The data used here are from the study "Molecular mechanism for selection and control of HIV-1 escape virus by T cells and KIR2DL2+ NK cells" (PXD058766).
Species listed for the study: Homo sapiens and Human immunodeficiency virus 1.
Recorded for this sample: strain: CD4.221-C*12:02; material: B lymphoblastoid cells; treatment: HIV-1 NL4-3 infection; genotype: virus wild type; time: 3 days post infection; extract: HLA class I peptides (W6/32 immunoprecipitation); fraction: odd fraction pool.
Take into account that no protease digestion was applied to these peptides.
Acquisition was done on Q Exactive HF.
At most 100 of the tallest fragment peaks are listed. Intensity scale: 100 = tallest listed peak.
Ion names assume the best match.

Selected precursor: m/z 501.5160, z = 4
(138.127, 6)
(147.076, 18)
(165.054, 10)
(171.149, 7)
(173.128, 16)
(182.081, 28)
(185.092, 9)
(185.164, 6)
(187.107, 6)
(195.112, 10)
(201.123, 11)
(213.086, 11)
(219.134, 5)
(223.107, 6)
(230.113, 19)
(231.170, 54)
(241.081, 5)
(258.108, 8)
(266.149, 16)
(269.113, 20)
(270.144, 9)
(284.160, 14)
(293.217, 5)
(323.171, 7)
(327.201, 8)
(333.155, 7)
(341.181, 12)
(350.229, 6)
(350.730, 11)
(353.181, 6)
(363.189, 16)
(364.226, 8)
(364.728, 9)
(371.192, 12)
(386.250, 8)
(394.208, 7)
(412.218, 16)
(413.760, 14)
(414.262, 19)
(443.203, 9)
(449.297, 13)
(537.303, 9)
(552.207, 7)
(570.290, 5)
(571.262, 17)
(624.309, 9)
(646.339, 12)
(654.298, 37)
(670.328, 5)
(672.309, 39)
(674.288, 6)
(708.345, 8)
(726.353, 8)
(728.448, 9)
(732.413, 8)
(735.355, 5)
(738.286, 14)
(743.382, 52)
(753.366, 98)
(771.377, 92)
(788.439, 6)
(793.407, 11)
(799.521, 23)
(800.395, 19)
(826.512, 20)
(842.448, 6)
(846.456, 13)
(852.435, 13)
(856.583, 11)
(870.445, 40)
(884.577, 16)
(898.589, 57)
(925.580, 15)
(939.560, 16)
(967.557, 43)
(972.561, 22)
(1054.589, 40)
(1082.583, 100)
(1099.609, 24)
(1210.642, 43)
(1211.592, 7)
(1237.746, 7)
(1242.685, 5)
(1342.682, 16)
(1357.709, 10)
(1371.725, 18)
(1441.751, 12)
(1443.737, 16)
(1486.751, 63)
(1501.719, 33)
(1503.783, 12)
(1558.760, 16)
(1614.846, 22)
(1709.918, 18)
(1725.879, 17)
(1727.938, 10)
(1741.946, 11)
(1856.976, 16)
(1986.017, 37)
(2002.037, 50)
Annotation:
| m/z | ion |
|---|---|
| 147.08 | y1 +Q |
| 646.34 | y5 |
| 793.41 | y6 +F |
| 846.46 | b7 |
| 1082.58 | b9 +VH |
| 1210.64 | b10 +Q |
| 1357.71 | b11 +F |
| 1486.75 | b12 +E |
| 1614.85 | b13 +K |
| 1727.94 | b14 +I |
| 1856.98 | b15 +E |
| 258.11 | y2-H2O |
| 371.19 | y3-H2O |
| 570.29 | y9-H2O(2+) |
| 1443.74 | y11-NH3 |
| 1709.92 | b14-H2O |
| 1054.59 | a9 |
Candidate: DTRGIFRVHQFEKIEQ [secure]
Modifications: none; Chemical formula: C89H139N27O26; Monoisotopic mass: 2002.0385 Da; Intensity explained: 22%; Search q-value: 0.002; Protein: Serine--tRNA ligase, cytoplasmic (SARS1, P49591); Protein positions: 311-326